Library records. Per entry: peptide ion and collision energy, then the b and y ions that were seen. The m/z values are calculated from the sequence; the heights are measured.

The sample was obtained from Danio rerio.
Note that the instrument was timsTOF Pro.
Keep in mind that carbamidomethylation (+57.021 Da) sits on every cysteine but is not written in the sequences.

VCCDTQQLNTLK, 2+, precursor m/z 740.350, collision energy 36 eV
260.106 ... 30 b2
260.197 ... 10 y2
361.245 ... 44 y3
420.137 ... 25 b3
475.287 ... 76 y4
535.164 ... 73 b4
588.372 ... 55 y5
636.212 ... 100 b5
716.430 ... 82 y6
764.270 ... 24 b6
844.489 ... 43 y7
892.329 ... 18 b7
945.536 ... 60 y8
1005.413 ... 11 b8
1060.563 ... 44 y9
1220.594 ... 20 y10

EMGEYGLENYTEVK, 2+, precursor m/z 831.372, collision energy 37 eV
246.181 ... 43 y2
261.090 ... 38 b2
318.112 ... 37 b3
375.224 ... 70 y3
447.154 ... 100 b4
476.271 ... 57 y4
610.218 ... 39 b5
639.335 ... 35 y5
667.239 ... 20 b6
753.378 ... 57 y6
780.323 ... 19 b7
882.420 ... 36 y7
909.366 ... 46 b8
995.504 ... 43 y8
1023.409 ... 16 b9
1052.526 ... 56 y9
1186.472 ... 9 b10
1215.589 ... 33 y10
1401.653 ... 35 y12

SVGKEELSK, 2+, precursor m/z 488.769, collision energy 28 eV
187.108 ... 6 b2
234.145 ... 26 y2
347.229 ... 34 y3
372.224 ... 18 b4
476.271 ... 30 y4
501.267 ... 26 b5
605.314 ... 100 y5
630.309 ... 27 b6
733.409 ... 13 y6
743.393 ... 15 b7
790.430 ... 59 y7
830.425 ... 11 b8
889.499 ... 11 y8

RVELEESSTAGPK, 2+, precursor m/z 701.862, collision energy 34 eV
244.166 ... 68 y2
256.177 ... 19 b2
301.187 ... 83 y3
372.224 ... 100 y4
385.219 ... 37 b3
473.272 ... 54 y5
498.303 ... 22 b4
560.304 ... 21 y6
627.346 ... 58 b5
647.336 ... 34 y7
756.389 ... 32 b6
776.378 ... 22 y8
843.421 ... 44 b7
905.421 ... 15 y9
930.453 ... 17 b8
1018.505 ... 22 y10
1031.500 ... 24 b9
1102.537 ... 40 b10
1147.548 ... 14 y11
1159.559 ... 9 b11
1246.616 ... 4 y12
1256.612 ... 9 b12

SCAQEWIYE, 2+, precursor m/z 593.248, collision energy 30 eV
248.070 ... 27 b2
311.124 ... 73 y2
319.107 ... 64 b3
424.208 ... 17 y3
447.166 ... 41 b4
576.208 ... 100 b5
610.287 ... 21 y4
762.288 ... 38 b6
875.372 ... 25 b7
938.425 ... 15 y7